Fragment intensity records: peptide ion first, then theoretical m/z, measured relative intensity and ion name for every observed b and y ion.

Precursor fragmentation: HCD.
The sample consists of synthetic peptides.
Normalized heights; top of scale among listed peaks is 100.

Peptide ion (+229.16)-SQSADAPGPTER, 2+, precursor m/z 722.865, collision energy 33
(175.12,16) <y1>; (304.16,1) <y2>; (317.20,9) <b1>; (445.26,8) <b2>; (502.26,2) <y4>
(532.29,5) <b3>; (559.28,3) <y5>; (603.33,4) <b4>; (656.34,13) <y6>; (718.36,100) <b5>
(727.37,98) <y7>; (789.39,25) <b6>; (842.40,3) <y8>; (886.45,1) <b7>; (913.44,3) <y9>
(943.47,7) <b8>; (1000.47,5) <y10>; (1128.53,3) <y11>; (1141.57,1) <b10>; (1270.61,5) <b11>

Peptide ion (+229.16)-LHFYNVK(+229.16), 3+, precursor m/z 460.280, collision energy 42
(240.66,17) <b2²⁺>; (314.19,4) <b3²⁺>; (343.25,77) <b1>; (376.28,70) <y1>; (475.34,21) <y2>
(480.31,100) <b2>; (589.39,20) <y3>; (627.38,13) <b3>; (752.45,5) <y4>

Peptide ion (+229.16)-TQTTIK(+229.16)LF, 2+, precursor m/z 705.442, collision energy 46
(166.09,1) <y1>; (331.22,60) <b1>; (459.28,63) <b2>; (560.32,71) <b3>; (566.36,11) <b6²⁺>
(636.43,44) <y3>; (661.37,100) <b4>; (749.51,12) <y4>; (774.46,32) <b5>; (850.56,9) <y5>
(951.61,7) <y6>; (1079.67,3) <y7>

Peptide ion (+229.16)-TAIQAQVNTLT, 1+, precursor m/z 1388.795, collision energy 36
(331.22,33) <b1>; (402.26,86) <b2>; (515.34,73) <b3>; (643.40,100) <b4>; (714.43,65) <b5>
(842.49,72) <b6>; (941.56,16) <b7>; (1055.60,18) <b8>; (1156.65,6) <b9>

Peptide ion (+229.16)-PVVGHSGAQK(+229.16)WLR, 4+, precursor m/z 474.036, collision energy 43
(175.12,50) <y1>; (288.20,6) <y2>; (327.22,7) <b1>; (360.22,8) <b5²⁺>; (403.74,5) <b6²⁺>
(416.27,3) <y4²⁺>; (426.29,100) <b2>; (432.25,6) <b7²⁺>; (437.92,2) <y9³⁺>; (467.77,3) <b8²⁺>
(473.95,2) <b10³⁺>; (474.28,7) <y3>; (480.30,3) <y5²⁺>; (515.82,3) <y6²⁺>; (525.36,35) <b3>
(531.80,2) <b9²⁺>; (544.33,20) <y7²⁺>; (582.38,58) <b4>; (587.85,39) <y8²⁺>; (656.38,3) <y9²⁺>
(684.89,4) <y10²⁺>; (734.42,2) <y11²⁺>; (831.54,1) <y4>; (1087.66,1) <y7>; (1174.69,1) <y8>

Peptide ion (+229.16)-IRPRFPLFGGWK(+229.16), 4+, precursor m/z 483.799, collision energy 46
(250.18,7) <b2²⁺>; (251.51,12) <b4³⁺>; (300.53,4) <b5³⁺>; (332.88,16) <b6³⁺>; (343.25,5) <b1>
(370.58,3) <b7³⁺>; (376.28,100) <y1>; (376.76,9) <b4²⁺>; (419.60,3) <b8³⁺>; (498.82,14) <b6²⁺>
(555.36,9) <b7²⁺>; (562.36,15) <y2>; (619.38,9) <y3>; (657.41,6) <b9²⁺>; (676.40,16) <y4>
(823.47,5) <y5>